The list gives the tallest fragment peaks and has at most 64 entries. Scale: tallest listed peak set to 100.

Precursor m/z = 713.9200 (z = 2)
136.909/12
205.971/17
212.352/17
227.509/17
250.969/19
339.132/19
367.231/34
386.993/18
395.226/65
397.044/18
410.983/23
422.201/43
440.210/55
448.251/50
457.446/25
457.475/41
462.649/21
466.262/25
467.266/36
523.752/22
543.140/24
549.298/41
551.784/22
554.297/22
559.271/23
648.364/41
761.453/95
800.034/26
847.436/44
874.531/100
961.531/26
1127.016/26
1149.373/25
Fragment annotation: [(422.201, "b_5-H2O"), (440.210, "b_5"), (448.251, "y_4"), (549.298, "y_5"), (648.364, "y_6"), (761.453, "y_7"), (874.531, "y_8")]
Shortlist:
1. (pyro)-QLASGLLLVTGPFK, 90%
Formula: C68H111N15O18
Calculated monoisotopic mass: 1425.8232 Da
Precursor error: +1.6 ppm
Explained intensity: 39%
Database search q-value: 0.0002
Residues whose order the peaks leave open: Q1-G5, G11-K14

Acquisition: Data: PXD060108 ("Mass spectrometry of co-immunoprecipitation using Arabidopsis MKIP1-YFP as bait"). The specimen is from Arabidopsis thaliana. Conditions of this sample: strain: Col-0; extract: anti-YFP co-immunoprecipitate. Protein cleavage by trypsin. Measured on Q Exactive. Charge deconvolution was applied to those fragments whose charge was readable.